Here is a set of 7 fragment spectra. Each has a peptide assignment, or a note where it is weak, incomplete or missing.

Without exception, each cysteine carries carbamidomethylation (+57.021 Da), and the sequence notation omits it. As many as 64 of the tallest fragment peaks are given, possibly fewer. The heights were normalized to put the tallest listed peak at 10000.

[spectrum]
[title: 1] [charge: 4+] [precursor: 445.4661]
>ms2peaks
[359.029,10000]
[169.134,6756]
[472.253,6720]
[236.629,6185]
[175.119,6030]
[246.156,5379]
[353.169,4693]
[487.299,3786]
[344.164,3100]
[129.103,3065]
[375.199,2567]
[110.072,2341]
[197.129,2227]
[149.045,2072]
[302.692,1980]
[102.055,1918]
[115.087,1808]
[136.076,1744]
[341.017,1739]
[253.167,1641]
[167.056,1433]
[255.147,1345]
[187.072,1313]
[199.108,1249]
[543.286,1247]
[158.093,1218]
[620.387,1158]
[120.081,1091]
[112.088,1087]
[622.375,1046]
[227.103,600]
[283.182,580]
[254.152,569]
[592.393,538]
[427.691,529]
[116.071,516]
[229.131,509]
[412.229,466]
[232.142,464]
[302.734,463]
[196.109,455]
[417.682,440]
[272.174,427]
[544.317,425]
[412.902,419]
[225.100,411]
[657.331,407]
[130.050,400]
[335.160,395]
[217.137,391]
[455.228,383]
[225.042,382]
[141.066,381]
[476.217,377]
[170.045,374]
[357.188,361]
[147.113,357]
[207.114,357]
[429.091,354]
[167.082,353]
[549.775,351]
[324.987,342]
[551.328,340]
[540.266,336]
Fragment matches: 175.12 [y1 +R]; 246.16 [y2 +A]; 375.20 [y3 +E]; 472.25 [y4 +P]; 236.63 [y4++]; 543.29 [y5 +A]; 427.69 [b7++]; 476.22 [b8++ +P]; 158.09 [y1-NH3]; 229.13 [y2-NH3]; 357.19 [y3-H2O]; 455.23 [y4-NH3]; 657.33 [b6-H3PO4]; 254.15 [internal PVG]; 102.06 [immonium E]; 112.09 [immonium R-NH3]
Best candidate: T(ph)RSDSKVPVGEAPEAR
Estimated probability: 40%
Could also be: TRSDS(ph)KVPVGEAPEAR, probability 35%; TRS(ph)DSKVPVGEAPEAR, probability 20%
Too few site-determining ions to place the modification firmly.
Organism: Neurospora crassa; Precursor neutral mass: 1777.835 Da

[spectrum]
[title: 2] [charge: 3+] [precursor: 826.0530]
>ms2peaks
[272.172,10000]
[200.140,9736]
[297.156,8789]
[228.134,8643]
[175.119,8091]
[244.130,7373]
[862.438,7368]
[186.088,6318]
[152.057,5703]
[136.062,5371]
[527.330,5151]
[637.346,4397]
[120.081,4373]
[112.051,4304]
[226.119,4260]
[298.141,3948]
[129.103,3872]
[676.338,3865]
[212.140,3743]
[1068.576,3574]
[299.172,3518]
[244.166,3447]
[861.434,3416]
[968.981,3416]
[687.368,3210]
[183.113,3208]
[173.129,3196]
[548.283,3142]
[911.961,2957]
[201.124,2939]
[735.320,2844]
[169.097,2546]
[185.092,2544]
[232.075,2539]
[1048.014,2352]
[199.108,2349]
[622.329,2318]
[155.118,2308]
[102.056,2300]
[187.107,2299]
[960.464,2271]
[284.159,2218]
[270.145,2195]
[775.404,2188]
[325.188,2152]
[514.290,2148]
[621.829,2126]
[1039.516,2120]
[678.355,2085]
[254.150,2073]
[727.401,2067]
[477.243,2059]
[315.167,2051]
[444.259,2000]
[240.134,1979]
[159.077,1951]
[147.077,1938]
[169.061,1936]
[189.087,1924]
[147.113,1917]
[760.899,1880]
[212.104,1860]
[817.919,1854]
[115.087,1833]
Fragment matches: 175.12 [y1 +R]; 444.26 [y4 +PAT]; 514.29 [y10++]; 687.37 [y14++]; 760.90 [y15++ +F]; 817.92 [y16++ +N]; 861.43 [y17++ +S]; 911.96 [y18++ +T]; 968.98 [y19++ +N]; 189.09 [b2 +TS]; 678.36 [y14-H2O++]; 960.46 [y19-NH3++]; 284.16 [b3-H2O]; 120.08 [immonium F]
Best candidate: TSIS(ph)ANTSNFSTASPATASRPATR
Estimated probability: 40%
Could also be: TS(ph)ISANTSNFSTASPATASRPATR, probability 35%; T(ph)SISANTSNFSTASPATASRPATR, probability 10%
Too few site-determining ions to place the modification firmly.
Organism: Neurospora crassa; Precursor neutral mass: 2475.137 Da

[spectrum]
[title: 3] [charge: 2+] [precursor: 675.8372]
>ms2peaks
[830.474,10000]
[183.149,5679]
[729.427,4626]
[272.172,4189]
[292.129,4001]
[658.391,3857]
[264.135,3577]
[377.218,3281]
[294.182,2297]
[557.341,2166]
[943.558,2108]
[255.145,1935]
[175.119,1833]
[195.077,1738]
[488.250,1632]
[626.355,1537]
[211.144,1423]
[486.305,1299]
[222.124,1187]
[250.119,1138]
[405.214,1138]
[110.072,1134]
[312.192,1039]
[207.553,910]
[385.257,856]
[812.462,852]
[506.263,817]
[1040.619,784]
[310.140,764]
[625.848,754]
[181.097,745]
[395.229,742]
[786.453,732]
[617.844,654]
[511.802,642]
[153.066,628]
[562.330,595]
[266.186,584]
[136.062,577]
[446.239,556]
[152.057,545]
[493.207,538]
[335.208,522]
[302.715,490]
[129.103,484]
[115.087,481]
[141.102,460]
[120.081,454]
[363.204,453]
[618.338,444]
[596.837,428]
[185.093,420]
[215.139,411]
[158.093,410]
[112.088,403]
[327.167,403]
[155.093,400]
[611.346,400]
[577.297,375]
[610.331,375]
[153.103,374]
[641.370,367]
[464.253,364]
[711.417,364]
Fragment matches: 175.12 [y1 +R]; 272.17 [y2 +P]; 385.26 [y3 +L]; 486.31 [y4 +T]; 557.34 [y5 +A]; 658.39 [y6 +T]; 729.43 [y7 +A]; 830.47 [y8 +T]; 943.56 [y9 +I]; 1040.62 [y10 +P]; 158.09 [y1-NH3]; 255.15 [y2-NH3]; 711.42 [y7-H2O]; 812.46 [y8-H2O]; 511.80 [y10-H2O++]; 562.33 [y11-H3PO4++]; 310.14 [b3-H3PO4]; 183.15 [internal PI-CO]; 211.14 [internal PI]; 215.14 [internal IT]; 294.18 [internal PIT-H2O]; 312.19 [internal PIT]; 493.21 [internal T(ph)PIT]; 112.09 [immonium R-NH3]
Best candidate: (ac)-ST(ph)PITATATLPR
Estimated probability: 95%
Elemental formula: C55H96N15O22P; Organism: Neurospora crassa; Precursor neutral mass: 1349.660 Da

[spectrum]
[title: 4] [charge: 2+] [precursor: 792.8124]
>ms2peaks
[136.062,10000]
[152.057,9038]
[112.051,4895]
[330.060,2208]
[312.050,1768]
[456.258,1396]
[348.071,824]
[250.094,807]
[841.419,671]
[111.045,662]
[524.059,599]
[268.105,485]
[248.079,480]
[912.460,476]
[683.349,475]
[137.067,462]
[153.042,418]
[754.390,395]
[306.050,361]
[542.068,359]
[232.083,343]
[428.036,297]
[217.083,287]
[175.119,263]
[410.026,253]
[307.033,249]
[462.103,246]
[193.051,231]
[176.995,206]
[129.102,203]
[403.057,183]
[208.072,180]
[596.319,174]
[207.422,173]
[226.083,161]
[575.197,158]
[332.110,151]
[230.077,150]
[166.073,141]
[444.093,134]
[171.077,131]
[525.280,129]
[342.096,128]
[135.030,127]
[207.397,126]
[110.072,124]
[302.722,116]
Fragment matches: 175.12 [y1 +R]; 456.26 [y4 +PPS]; 217.08 [b2 +TD]; 332.11 [b3 +D]; 575.20 [b5 +NE]; 525.28 [y5-H3PO4]; 596.32 [y6-H3PO4]; 683.35 [y7-H3PO4]; 754.39 [y8-H3PO4]; 841.42 [y9-H3PO4]; 912.46 [y10-H3PO4]
Best candidate: TDDNEASASAS(ph)PPSR
Estimated probability: 90%
Elemental formula: C58H94N19O31P; Organism: Neurospora crassa; Precursor neutral mass: 1583.610 Da

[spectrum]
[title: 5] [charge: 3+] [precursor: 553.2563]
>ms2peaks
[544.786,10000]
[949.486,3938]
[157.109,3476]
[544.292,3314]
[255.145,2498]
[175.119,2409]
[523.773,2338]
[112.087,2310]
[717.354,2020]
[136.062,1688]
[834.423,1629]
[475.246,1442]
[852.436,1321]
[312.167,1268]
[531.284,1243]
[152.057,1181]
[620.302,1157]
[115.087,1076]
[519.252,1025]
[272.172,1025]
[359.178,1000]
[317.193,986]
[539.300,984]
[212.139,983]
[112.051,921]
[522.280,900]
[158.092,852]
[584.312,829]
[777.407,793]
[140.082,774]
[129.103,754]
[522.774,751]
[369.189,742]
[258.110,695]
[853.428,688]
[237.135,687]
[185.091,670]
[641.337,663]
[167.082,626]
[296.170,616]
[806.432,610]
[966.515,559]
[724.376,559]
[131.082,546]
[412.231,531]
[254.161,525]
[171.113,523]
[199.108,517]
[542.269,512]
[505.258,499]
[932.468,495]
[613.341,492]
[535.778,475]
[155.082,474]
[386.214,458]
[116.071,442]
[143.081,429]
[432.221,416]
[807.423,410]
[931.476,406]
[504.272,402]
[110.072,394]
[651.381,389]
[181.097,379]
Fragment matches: 175.12 [y1 +R]; 317.19 [y3 +AA]; 432.22 [y4 +D]; 519.25 [y5 +S]; 620.30 [y6 +T]; 717.35 [y7 +P]; 359.18 [y7++]; 157.11 [y1-H2O]; 158.09 [y1-NH3]; 542.27 [b6-H3PO4]; 641.34 [b7-H3PO4]; 131.08 [a2]; 112.09 [immonium R-NH3]
Best candidate: SASRAS(ph)VTTPTSDAAR
Estimated probability: 30%
Could also be: S(ph)ASRASVTTPTSDAAR, probability 25%; SASRASVTT(ph)PTSDAAR, probability 20%; SAS(ph)RASVTTPTSDAAR, probability 20%
Too few site-determining ions to place the modification firmly.
Organism: Neurospora crassa; Precursor neutral mass: 1656.747 Da

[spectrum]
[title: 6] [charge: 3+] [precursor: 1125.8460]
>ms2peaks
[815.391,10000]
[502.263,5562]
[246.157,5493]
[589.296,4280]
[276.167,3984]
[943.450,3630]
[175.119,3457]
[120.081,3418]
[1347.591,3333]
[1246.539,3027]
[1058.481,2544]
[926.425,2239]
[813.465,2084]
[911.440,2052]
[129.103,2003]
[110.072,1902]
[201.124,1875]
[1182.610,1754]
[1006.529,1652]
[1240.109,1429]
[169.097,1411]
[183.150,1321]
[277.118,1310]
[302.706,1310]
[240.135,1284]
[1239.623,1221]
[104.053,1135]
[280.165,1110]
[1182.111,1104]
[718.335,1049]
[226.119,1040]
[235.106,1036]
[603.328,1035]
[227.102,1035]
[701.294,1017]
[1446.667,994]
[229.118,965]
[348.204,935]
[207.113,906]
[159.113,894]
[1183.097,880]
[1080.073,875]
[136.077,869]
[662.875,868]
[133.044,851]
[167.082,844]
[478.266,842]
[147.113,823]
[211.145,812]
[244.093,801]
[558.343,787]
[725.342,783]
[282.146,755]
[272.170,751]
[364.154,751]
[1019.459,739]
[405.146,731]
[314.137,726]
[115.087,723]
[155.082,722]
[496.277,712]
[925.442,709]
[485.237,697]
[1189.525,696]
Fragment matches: 175.12 [y1 +R]; 276.17 [y2 +T]; 502.26 [y4 +PE]; 589.30 [y5 +S]; 718.34 [y6 +E]; 815.39 [y7 +P]; 943.45 [y8 +Q]; 1058.48 [y9 +D]; 1189.53 [y10 +M]; 1246.54 [y11 +G]; 1347.59 [y12 +T]; 1446.67 [y13 +V]; 911.44 [b8]; 485.24 [y4-NH3]; 925.44 [y8-H2O]; 926.43 [y8-NH3]; 169.10 [b2-H2O]; 603.33 [b6-H3PO4]; 813.47 [b8-H3PO4]; 159.11 [a2]; 183.15 [internal PI-CO]; 201.12 [internal SI]; 207.11 [internal SF-CO]; 211.15 [internal PI]; 226.12 [internal QP]; 227.10 [internal PE]; 229.12 [internal EV]; 235.11 [internal SF]; 244.09 [internal DQ]; 277.12 [internal FE]; 282.15 [internal PPS]; 314.14 [internal PES]; 348.20 [internal PIH]; 364.15 [internal SFE]; 405.15 [internal TGMD]; 496.28 [internal PPSIT]; 558.34 [internal PIHPL]; 104.05 [immonium M]; 110.07 [immonium H]; 120.08 [immonium F]; 133.04 [immonium C(cam)]
Best candidate: SVS(ph)PIHPLPPSITCSFEVTGMDQPESPETR
Estimated probability: 55%
Could also be: S(ph)VSPIHPLPPSITCSFEVTGMDQPESPETR, probability 35%
Too few site-determining ions to place the modification firmly.
Organism: Neurospora crassa; Precursor neutral mass: 3374.516 Da

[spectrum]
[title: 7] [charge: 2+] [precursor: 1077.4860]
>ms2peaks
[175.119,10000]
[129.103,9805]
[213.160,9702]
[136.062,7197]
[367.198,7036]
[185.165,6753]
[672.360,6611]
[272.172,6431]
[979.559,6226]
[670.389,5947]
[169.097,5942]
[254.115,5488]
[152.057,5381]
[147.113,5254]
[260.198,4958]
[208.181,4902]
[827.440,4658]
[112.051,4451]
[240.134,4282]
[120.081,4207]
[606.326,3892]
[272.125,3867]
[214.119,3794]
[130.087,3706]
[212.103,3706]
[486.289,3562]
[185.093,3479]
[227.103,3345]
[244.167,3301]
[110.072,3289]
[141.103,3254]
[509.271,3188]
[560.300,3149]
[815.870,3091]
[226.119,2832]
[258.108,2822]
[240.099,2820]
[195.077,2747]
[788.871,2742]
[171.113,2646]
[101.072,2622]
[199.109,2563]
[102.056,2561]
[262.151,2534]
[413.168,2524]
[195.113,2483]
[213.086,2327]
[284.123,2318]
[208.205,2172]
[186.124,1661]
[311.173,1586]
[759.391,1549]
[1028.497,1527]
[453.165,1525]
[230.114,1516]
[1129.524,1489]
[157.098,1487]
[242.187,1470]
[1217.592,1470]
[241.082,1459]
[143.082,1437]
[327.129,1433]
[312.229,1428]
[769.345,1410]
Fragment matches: 147.11 [y1 +K]; 260.20 [y2 +I]; 672.36 [y6]; 759.39 [y7 +S]; 213.16 [b2 +LV]; 312.23 [b3 +V]; 129.10 [y1-H2O]; 130.09 [y1-NH3]; 242.19 [y2-H2O]; 815.87 [y16-H3PO4++]; 185.17 [a2]; 1028.50 [parent-H3PO4++]; 102.06 [immonium E]
Best candidate: LVVNPDGSVT(ph)M(ox)DASPADEIK
Estimated probability: 35%
Could also be: LVVNPDGS(ph)VTM(ox)DASPADEIK, probability 35%; LVVNPDGSVTM(ox)DAS(ph)PADEIK, probability 20%
Too few site-determining ions to place the modification firmly.
Organism: Neurospora crassa; Precursor neutral mass: 2152.957 Da

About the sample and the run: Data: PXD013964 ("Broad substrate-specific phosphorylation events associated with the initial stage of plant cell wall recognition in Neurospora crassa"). Origin (species): Neurospora crassa. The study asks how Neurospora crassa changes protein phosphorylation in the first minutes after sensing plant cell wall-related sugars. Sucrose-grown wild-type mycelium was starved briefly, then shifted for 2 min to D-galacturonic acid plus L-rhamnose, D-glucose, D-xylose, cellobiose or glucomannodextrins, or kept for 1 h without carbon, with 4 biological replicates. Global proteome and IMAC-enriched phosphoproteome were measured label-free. The peptides come from proteins digested with trypsin. The measurements were made on Q Exactive.